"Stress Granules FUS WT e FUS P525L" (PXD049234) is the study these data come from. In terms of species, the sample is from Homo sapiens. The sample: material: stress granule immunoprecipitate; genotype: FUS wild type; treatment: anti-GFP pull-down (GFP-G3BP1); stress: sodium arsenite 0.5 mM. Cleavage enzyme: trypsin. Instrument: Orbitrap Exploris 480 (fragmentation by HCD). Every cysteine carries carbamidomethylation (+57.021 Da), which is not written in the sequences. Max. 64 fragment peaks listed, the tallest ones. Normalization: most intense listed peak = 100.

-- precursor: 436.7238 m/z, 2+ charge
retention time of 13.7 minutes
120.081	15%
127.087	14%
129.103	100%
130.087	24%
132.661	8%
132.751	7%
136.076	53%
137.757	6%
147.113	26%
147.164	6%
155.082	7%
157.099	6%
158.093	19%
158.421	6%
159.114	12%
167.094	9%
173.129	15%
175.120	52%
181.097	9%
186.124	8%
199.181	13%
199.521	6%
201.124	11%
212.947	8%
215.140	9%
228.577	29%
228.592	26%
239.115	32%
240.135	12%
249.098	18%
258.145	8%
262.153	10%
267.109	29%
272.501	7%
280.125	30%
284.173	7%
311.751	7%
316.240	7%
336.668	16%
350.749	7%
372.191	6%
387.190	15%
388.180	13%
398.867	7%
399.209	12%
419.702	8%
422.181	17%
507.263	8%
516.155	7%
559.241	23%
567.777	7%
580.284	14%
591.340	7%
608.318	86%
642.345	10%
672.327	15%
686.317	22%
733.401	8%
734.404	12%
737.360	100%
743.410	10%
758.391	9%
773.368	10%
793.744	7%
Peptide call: VTLHCSR
Confidence: 99%
PTMs: only the fixed ones | Calculated mass: 871.4334 Da | Share of listed intensity explained: 21% | Protein match: Ribonucleases P/MRP protein subunit POP1 (POP1, Q99575) | Position in protein: 955-961 | Species: Homo sapiens
Peak labels: 158.09 = y1-NH3, 173.13 = a2, 175.12 = y1, 201.12 = b2, 262.15 = y2, 280.13 = y4^2, 336.67 = y5^2, 387.19 = y6^2, 422.18 = y3, 559.24 = y4, 672.33 = y5, 773.37 = y6